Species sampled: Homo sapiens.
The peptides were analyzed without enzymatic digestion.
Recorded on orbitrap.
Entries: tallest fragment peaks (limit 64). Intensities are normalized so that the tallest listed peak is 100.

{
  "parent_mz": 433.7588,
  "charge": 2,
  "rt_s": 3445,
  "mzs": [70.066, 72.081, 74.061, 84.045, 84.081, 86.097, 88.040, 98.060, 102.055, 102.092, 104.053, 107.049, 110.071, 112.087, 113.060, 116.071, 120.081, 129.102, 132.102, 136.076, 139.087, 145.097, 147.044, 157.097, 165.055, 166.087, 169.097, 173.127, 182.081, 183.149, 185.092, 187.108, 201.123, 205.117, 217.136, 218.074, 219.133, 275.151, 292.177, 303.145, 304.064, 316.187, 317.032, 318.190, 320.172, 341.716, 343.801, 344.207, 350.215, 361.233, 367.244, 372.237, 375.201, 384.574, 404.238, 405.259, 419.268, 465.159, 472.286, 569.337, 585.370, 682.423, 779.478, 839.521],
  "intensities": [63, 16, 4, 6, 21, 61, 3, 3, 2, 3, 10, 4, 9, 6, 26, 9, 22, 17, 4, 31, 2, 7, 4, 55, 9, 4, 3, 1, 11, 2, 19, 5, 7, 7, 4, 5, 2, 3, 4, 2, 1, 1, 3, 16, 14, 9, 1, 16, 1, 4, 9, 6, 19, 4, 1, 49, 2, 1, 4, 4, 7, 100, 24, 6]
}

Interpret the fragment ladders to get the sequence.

With a charge of 2+, the precursor at m/z 433.7588 amounts to 865.503 Da as a neutral molecule.

y ladder (C-terminus first), start = water + proton (19.018):
y1 132.102: +113.084 = L/I
y2 219.133: +87.031 = S
y3 316.187: +97.054 = P
y4 472.286: +156.099 = R
y5 585.370: +113.084 = L/I
y6 682.423: +97.053 = P
y7 779.478: +97.055 = P
Intact peptide (MH+) less the final y ion: 87.03 = S

The peptide comes out as SPPIRPSL, calculated mass 865.502 Da. The masses do not tell L from I, so that choice is not read from the ladders.

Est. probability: 98%
Peak assignments: 682.42: y(6), 70.07: P immonium, 86.10: L/I immonium, 157.10: a(2), 779.48: y(7), 185.09: b(2), 367.24: internal PIR, 341.72: y(6)++, 585.37: y(5), 201.12: y(2)-H2O, 112.09: R-NH3 immonium, 132.10: y(1), 472.29: y(4), 219.13: y(2), 316.19: y(3)